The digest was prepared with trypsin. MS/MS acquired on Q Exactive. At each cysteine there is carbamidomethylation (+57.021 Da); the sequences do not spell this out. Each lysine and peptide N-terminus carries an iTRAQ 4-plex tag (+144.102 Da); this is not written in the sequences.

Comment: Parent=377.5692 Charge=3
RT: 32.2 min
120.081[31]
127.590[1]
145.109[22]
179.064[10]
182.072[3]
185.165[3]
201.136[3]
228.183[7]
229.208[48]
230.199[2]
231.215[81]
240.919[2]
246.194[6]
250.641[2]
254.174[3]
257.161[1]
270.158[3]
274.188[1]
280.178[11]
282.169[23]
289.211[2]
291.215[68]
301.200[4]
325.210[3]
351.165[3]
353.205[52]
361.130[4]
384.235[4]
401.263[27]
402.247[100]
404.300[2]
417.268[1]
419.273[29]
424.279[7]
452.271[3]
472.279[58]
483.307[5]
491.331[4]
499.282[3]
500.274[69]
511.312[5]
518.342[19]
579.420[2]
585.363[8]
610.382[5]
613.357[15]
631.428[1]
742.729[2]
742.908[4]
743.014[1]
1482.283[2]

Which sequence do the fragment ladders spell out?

Precursor: m/z 377.5692; charge: 3+; neutral mass: 1129.686 Da.

y series, read from the C-terminus, starting from water plus a proton (19.018):
y1 291.215: +272.197 = K(+144.10)
y2 419.273: +128.058 = Q
y3 518.342: +99.069 = V
y4 631.428: +113.086 = L/I
Delta (MH+ - last y): 499.27 = a gap that this step does not resolve

With a proton (1.007) as the starting point, the b ladder from the N-terminus reads:
b1 282.169: +281.162 = H with the terminal +144.10
b2 353.205: +71.036 = A
b3 500.274: +147.069 = F
b4 613.357: +113.083 = L/I
Last b ion to MH+ minus water: 499.33 = a gap that this step does not resolve

Assigned peptide HAFLVQK, theoretical mass 1129.685 Da. The steps do not tell L from I, so the letters chosen there are not shown by the ladders.

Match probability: 0.99
Fragment ions: y2-NH3 402.25, b3 500.27, y1 291.22, a3 472.28, b2 353.21, imm(F) 120.08, y2 419.27, y2-H2O 401.26, b1 282.17, tag ion 145.11, y3 518.34, b4 613.36, a4 585.36, a2 325.21, a1 254.17, b3²⁺ 250.64, y1-NH3 274.19, y4 631.43